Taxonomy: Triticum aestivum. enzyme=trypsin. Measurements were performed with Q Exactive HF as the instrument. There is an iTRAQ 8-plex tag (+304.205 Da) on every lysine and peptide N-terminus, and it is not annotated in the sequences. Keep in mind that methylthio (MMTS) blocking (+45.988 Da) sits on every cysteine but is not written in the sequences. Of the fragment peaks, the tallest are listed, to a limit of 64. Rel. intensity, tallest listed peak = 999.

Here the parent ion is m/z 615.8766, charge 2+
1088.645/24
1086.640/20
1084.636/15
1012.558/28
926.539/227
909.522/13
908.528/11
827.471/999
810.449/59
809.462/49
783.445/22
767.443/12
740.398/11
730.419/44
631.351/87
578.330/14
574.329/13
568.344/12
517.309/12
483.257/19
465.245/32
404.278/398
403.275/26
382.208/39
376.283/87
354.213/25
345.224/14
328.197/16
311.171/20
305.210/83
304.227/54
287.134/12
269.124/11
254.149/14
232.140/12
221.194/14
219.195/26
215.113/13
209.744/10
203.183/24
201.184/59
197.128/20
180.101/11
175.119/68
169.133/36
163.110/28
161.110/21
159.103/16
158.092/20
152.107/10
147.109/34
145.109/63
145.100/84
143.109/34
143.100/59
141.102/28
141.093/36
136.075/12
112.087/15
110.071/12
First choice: VPVGGATLGR
Match confidence: very strong, 99%
Calculated mass: 1229.7399 Da
Explained intensity: 65%
Bond coverage: 8 of 9
Neutral mass: 1229.739 Da
Cleavage: one end was not made by the enzyme
Identified fragments: {"112.087": "imm(R-NH3)", "158.092": "y1-NH3", "169.133": "int. PV-CO", "175.119": "y1", "197.128": "int. PV", "215.113": "y2-NH3", "232.140": "y2", "254.149": "int. PVG", "287.134": "int. GGAT", "305.210": "cleaved tag", "311.171": "int. PVGG", "328.197": "y3-NH3", "345.224": "y3", "376.283": "a1", "382.208": "int. PVGGA", "404.278": "b1", "483.257": "int. PVGGAT", "517.309": "y5", "574.329": "y6", "631.351": "y7", "730.419": "y8", "809.462": "y9-H2O", "810.449": "y9-NH3", "827.471": "y9"}